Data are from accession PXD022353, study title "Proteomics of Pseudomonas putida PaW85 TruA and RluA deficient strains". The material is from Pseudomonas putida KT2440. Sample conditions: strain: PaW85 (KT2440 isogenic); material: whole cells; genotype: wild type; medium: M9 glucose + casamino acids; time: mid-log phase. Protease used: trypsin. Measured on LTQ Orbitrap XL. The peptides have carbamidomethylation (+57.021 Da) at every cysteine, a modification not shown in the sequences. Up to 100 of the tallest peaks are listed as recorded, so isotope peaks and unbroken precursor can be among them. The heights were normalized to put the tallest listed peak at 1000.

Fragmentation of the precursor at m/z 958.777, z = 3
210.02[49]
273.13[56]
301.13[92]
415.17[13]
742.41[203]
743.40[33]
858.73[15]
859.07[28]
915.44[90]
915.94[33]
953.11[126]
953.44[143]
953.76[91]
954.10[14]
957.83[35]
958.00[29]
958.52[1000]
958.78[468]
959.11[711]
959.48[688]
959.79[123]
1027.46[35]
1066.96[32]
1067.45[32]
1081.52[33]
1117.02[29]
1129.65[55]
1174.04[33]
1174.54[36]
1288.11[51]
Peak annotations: 742.41 is y6+ | 1081.52 is y9+ +SHD | 915.44 is y16++ | 1174.04 is y20++ | 858.73 is y22+++ +NL | 301.13 is b2+ +NW | 415.17 is b3+ +N | 1066.96 is b18++ | 273.13 is a2+ | 953.11 is precursor-NH3+++ | 958.78 is precursor+++ | 743.40 is y6+ isotope | 915.94 is y16++ isotope | 953.44 is precursor-NH3+++ isotope | 959.11 is precursor+++ isotope | 1067.45 is b18++ isotope | 1174.54 is y20++ isotope
Peptide: NWNLDCKNPHTGEQVSHDPDELLR
Reliability: fairly confident, 90%
Runners-up: none found
PTMs: only the fixed ones | Elemental formula: C121H184N38O42S | Bonds covered: 6 of 23 | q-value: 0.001 | Source protein: site-specific DNA-methyltransferase (adenine-specific) (hsdM, Q88DS8) | Location: 438-461 | Order not fixed by the main ion series: N1-W2, D5-N8, P9-V15, S16-D18, P19-R24